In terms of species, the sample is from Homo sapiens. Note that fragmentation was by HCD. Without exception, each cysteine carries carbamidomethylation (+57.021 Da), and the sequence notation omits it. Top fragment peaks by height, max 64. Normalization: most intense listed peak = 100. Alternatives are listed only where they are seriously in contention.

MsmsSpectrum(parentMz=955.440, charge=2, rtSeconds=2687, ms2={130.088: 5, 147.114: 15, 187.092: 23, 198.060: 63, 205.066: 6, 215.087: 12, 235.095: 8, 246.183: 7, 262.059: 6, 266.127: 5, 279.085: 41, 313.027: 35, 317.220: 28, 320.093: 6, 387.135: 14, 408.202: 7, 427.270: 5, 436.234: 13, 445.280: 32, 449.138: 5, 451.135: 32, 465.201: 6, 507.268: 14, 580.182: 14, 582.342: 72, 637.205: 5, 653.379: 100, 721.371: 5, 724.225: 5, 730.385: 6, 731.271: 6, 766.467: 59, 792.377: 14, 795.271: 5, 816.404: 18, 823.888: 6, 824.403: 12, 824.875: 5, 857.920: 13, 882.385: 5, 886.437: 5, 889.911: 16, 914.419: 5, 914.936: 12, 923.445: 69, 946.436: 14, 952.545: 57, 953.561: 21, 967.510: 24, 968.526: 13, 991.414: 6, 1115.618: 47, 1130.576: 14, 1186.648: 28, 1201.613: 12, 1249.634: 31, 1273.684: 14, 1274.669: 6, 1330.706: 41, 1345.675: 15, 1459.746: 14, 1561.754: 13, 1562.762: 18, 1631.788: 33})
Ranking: {"MM[Oxidation]GDEGSAYWIAHQAVK": "fairly confident", "M[Oxidation]MGDEGSAYWIAHQAVK": "doubtful"}
The fragments leave the site open.
Modified residues: oxidation on M2
Calculated mass: 1908.8499 Da
Share of listed intensity explained: 69%
Organism: Homo sapiens
Measured neutral mass: 1908.865 Da
Order not fixed by the main ion series: G3-D4
Peak assignments for the leading candidate: y1-NH3 130.088, y1 147.114, internal-M[Oxidation]G 205.066, b2-CH4SO 215.087, y2 246.183, internal-HQ 266.127, b2 279.085, y3 317.220, internal-M[Oxidation]GD 320.093, b4-CH4SO 387.135, internal-AHQA 408.202, y4-H2O 427.270, internal-HQAV 436.234, y4 445.280, internal-M[Oxidation]GDE 449.138, b4 451.135, b5 580.182, y5 582.342, b6 637.205, y6 653.379, y13-H2O²⁺ 721.371, b7 724.225, y13²⁺ 730.385, b8-CH4SO 731.271, y7 766.467, b8 795.271, y15²⁺ 816.404, y16-CH4SO²⁺ 857.920, b16²⁺ 882.385, y16²⁺ 889.911, parent-CH4SO²⁺ 923.445, parent-H2O²⁺ 946.436, y8 952.545, y9 1115.618, y10 1186.648, y11 1273.684, y12 1330.706, y13 1459.746, y15 1631.788